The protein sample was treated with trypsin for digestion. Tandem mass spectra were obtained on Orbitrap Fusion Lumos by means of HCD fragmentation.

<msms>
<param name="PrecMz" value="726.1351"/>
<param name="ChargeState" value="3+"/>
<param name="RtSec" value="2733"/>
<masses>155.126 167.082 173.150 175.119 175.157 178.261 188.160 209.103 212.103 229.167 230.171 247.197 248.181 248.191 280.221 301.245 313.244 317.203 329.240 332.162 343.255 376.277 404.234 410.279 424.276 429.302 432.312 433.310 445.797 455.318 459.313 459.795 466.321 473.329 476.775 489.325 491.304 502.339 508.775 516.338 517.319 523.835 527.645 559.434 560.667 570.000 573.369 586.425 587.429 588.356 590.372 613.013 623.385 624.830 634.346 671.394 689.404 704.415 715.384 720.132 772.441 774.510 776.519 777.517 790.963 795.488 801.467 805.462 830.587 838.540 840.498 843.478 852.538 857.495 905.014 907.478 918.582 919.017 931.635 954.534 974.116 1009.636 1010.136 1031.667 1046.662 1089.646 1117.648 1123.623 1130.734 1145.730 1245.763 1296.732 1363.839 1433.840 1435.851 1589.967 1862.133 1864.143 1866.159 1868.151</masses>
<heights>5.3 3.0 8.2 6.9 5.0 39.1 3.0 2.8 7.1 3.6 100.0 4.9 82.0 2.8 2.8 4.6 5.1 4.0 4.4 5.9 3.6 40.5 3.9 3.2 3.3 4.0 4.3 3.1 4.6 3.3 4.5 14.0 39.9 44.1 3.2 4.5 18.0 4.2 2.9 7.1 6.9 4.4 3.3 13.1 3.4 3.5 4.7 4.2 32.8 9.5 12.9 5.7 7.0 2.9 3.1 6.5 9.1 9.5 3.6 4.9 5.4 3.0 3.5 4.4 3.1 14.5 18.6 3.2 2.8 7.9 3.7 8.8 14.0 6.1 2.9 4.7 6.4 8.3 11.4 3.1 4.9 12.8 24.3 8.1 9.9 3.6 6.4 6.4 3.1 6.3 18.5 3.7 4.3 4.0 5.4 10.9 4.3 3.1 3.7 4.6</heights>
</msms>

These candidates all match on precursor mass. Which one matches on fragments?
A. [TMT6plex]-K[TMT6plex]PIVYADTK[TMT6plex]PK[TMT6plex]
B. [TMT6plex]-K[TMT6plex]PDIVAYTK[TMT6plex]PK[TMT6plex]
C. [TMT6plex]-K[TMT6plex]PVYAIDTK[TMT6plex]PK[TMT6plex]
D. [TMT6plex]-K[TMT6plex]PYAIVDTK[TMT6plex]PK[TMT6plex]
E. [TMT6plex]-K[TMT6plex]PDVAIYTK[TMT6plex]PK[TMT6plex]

D, i.e. [TMT6plex]-K[TMT6plex]PYAIVDTK[TMT6plex]PK[TMT6plex]. Matched b and y ions by option: 14 for A, 11 for B, 14 for C, 21 for D and 11 for E.

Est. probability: 99%
Interpreted peaks:
intact tag 230.17
y2+ 473.33
y1+ 376.28
y4++ 466.32
b1+ 587.43
b7+ 1245.76
y10++ 795.49
b4++ 459.80
b9++ 852.54
a1+ 559.43
y4+ 931.64
y10+ 1589.97
y5+ 1046.66
b5+ 1031.67
b5++ 516.34
b7++ 623.39
int. DTK[TMT6plex]P 671.39
b4+ 918.58
y6+ 1145.73
int. PYA 332.16
precursor-H2O+++ 720.13
y6++ 573.37
y5++ 523.84
b3++ 424.28
y2-H2O+ 455.32
b6+ 1130.73
y3+ 830.59